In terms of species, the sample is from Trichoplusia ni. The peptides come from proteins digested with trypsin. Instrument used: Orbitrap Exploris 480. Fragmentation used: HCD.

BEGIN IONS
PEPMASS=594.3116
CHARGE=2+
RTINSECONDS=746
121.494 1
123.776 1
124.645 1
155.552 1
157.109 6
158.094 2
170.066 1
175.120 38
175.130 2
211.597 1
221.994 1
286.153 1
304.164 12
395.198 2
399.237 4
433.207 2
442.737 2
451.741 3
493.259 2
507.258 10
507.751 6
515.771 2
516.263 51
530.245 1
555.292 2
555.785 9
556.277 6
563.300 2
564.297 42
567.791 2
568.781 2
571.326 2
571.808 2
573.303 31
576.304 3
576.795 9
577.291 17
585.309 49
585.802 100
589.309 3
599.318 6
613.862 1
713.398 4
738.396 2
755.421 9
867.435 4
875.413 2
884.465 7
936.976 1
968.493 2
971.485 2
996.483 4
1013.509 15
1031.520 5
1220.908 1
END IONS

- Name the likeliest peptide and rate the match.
  RLEAEREER
Conf.: 98%

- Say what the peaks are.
  175.120,y1
304.164,y2
433.207,y3
589.309,y4
395.198,y6++
1031.520,y8
516.263,y8++
399.237,b3
599.318,b5
755.421,b6
884.465,b7
442.737,b7++
1013.509,b8
507.258,b8++
157.109,y1-H2O
158.094,y1-NH3
286.153,y2-H2O
507.751,y8-NH3++
738.396,b6-NH3
867.435,b7-NH3
996.483,b8-NH3
571.326,a5
585.309,parent-H2O++
585.802,parent-NH3++

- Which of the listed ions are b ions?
  b3, b5, b6, b7 and b8.

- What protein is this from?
  Eukaryotic translation initiation factor 3 subunit A (LOC113502878, A0A7E5WI27), residues 615 to 623.

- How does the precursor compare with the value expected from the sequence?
  From the calculated m/z, 594.3100, an error of +2.7 ppm follows.